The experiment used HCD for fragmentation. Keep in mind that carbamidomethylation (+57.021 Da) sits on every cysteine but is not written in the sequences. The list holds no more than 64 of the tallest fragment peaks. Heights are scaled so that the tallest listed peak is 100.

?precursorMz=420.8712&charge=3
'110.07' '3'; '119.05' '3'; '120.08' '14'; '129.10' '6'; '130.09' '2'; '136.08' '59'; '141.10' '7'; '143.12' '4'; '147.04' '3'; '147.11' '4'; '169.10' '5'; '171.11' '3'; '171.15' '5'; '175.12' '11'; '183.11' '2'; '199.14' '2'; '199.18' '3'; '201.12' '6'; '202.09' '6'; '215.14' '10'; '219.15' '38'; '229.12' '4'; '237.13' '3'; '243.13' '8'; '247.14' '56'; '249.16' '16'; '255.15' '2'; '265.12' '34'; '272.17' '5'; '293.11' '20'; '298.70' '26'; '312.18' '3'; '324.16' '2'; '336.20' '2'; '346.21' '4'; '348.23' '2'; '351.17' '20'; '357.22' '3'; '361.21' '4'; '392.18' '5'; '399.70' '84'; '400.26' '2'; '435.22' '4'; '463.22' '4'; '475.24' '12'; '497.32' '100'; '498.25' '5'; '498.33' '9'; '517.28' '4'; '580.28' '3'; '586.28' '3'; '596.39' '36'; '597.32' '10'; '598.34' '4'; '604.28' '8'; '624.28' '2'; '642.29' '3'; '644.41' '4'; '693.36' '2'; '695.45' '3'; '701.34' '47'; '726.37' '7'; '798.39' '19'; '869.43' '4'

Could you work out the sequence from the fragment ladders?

The precursor is at m/z 420.8712, its charge is 3+, and its neutral mass is 1259.592 Da.

We read the y series from the C-terminus, starting from water plus a proton (19.018):
y1 175.12: +156.10 = R
y2 312.18: +137.06 = H
y3 475.24: +163.06 = Y
y4 604.28: +129.04 = E
y5 701.34: +97.06 = P
y6 798.39: +97.05 = P
y7 869.43: +71.04 = A
Spacing between the final y ion and MH+: 391.17 = a stretch of undetermined residues

The b-ion series, read from the N-terminus, with a start of 1.007 (one proton):
b2 293.11: +292.10 = a gap consistent with E + Y
b3 392.18: +99.07 = V
b4 463.22: +71.04 = A

So far the sequence reads [292.10]VAPPEYHR, with masses in place of the unread parts.

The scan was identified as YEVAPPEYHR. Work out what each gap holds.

The gap of 292.10 is YE, calculated 292.106.
Calculated mass 1259.593 Da; observed 1259.592 Da.

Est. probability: 0.99
Explained peaks:
| m/z | ion |
|---|---|
| 175.12 | y1+ |
| 312.18 | y2+ |
| 475.24 | y3+ |
| 604.28 | y4+ |
| 701.34 | y5+ |
| 351.17 | y5++ |
| 798.39 | y6+ |
| 399.70 | y6++ |
| 869.43 | y7+ |
| 435.22 | y7++ |
| 293.11 | b2+ |
| 392.18 | b3+ |
| 463.22 | b4+ |
| 586.28 | y4-H2O+ |
| 265.12 | a2+ |
| 141.10 | int AP-CO |
| 143.12 | int VA-CO |
| 169.10 | int AP |
| 171.11 | int VA |
| 201.12 | int EV-CO |
| 229.12 | int EV |
| 324.16 | int PPE |
| 624.28 | int PPEYH |
| 110.07 | H immonium |
| 136.08 | Y immonium |